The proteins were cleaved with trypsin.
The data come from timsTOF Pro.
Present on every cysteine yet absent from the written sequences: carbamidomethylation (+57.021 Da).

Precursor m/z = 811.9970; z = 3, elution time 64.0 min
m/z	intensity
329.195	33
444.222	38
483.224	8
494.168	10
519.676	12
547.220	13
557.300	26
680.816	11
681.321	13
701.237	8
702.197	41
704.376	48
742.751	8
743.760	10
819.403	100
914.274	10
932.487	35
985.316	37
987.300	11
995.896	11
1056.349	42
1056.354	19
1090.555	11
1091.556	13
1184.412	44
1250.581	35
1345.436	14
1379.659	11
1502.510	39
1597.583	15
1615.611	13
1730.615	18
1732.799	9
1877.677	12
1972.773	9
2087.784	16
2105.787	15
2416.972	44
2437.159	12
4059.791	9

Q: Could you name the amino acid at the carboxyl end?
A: Arginine, symbol R.

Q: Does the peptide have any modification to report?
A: No, nothing to report.

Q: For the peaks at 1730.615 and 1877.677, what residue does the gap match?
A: The spacing comes out at 147.062. That corresponds to phenylalanine (F), residue mass 147.068.

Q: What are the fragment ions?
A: 329.195 = y3, 444.222 = y4, 557.300 = y5, 704.376 = y6, 819.403 = y7, 932.487 = y8, 1090.555 = y10, 1250.581 = y11, 1732.799 = y16, 702.197 = b5, 914.274 = b7, 985.316 = b8, 1056.349 = b9, 1184.412 = b10, 701.237 = b12++, 1502.510 = b13, 1615.611 = b14, 1730.615 = b15, 1877.677 = b16, 995.896 = b17++, 2105.787 = b18, 680.816 = y12-H2O++, 681.321 = y12-NH3++, 519.676 = b9-H2O++, 742.751 = b13-H2O++, 1597.583 = b14-H2O, 1972.773 = b17-H2O, 2087.784 = b18-H2O, 483.224 = PDAAQ internal, 1091.556 = y10 isotope

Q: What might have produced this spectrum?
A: DCHECPDAAQCGTLDFLDPGR
Certainty: 99%